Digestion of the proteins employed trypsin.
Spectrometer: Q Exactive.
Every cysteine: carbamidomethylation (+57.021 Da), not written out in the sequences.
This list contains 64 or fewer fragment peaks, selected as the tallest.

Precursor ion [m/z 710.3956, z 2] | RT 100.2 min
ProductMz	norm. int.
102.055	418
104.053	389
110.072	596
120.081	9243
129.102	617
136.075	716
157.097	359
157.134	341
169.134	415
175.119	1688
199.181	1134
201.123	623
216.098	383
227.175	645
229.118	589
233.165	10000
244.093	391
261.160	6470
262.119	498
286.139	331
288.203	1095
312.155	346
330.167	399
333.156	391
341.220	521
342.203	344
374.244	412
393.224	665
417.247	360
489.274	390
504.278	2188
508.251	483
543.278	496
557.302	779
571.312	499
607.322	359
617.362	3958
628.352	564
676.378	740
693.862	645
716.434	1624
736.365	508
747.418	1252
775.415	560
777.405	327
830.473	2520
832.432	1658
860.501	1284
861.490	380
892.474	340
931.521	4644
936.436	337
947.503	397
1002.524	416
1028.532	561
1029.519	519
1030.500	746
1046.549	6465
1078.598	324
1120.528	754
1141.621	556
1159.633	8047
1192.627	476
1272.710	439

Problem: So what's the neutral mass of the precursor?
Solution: Evaluating 2 × (m/z − 1.00728) gives 1418.777 Da.

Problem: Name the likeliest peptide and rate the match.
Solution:
#1 FLLDTNVISELR | 99%

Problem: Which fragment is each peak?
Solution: y1 at 175.119, y2 at 288.203, y3 at 417.247, y4 at 504.278, y5 at 617.362, y6 at 716.434, y7 at 830.473, y8 at 931.521, y9 at 1046.549, y10 at 1159.633, y11 at 1272.710, b2 at 261.160, b3 at 374.244, b4 at 489.274, y9-H2O at 1028.532, y9-NH3 at 1029.519, y10-H2O at 1141.621, y10-H2O(2+) at 571.312, y11-NH3(2+) at 628.352, a2 at 233.165, internal LL-CO at 199.181, internal IS at 201.123, internal TN at 216.098, internal LL at 227.175, internal LD at 229.118, internal LDT-H2O at 312.155, internal LDT at 330.167, internal LLD at 342.203, Imm-E at 102.055, Imm-F at 120.081